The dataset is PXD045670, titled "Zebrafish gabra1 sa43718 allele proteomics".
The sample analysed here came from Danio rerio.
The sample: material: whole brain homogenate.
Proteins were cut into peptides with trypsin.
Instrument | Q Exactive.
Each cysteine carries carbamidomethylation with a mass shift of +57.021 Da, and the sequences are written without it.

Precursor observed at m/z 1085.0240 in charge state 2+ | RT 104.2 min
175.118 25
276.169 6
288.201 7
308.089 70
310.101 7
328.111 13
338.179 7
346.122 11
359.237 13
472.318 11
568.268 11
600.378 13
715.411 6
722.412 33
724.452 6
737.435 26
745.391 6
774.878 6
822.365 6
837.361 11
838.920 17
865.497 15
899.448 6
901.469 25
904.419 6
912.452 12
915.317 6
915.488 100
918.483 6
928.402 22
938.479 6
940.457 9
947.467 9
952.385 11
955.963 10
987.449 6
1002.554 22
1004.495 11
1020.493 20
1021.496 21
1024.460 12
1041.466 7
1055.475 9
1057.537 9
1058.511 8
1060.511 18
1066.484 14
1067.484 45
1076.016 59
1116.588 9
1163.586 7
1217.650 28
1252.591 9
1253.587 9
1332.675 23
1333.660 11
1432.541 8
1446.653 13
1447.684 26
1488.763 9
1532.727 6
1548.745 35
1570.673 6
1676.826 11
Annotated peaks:
175.118  y1
288.201  y2
359.237  y3
472.318  y4
600.378  y5
737.435  y6
865.497  y7
1002.554  y8
1116.588  y9
1217.650  y10
1332.675  y11
1447.684  y12
1548.745  y13
774.878  y13++
1676.826  y14
838.920  y14++
912.452  y15++
955.963  y16++
1020.493  y17++
346.122  b3
837.361  b7
952.385  b8
947.467  y16-NH3++
328.111  b3-H2O
1076.016  precursor-H2O++
276.169  internal-FK
Putative IDs:
1. EESFKTDDTNHQHQLALR: high
Elemental formula: C91H141N29O33
Theoretical neutral mass: 2168.0247 Da
Mass error: +4.1 ppm
Intensity explained: 44%
Cleavages seen: 17 of 17
Protein match: Nucleoplasmin (npm2b, B2CQD3)
Observed mass: 2168.033 Da
Order not shown by the fragments: none